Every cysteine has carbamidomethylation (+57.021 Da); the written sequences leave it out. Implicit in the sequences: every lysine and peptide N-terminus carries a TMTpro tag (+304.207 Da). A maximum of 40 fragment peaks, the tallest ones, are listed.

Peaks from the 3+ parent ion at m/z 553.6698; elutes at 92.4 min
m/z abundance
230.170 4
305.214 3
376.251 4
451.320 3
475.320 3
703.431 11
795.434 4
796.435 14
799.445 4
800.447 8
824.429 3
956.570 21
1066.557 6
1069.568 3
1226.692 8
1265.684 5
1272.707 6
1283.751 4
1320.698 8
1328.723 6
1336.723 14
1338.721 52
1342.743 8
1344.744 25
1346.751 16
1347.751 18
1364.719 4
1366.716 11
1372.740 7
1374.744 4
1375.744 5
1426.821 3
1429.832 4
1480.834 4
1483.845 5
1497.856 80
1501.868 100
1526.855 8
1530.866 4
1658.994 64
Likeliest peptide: no peptide assigned

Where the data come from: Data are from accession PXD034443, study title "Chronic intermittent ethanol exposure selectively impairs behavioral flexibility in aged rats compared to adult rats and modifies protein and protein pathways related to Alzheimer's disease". The sample material stems from Rattus norvegicus. Digestion enzyme: trypsin. The instrument used was Q Exactive HF.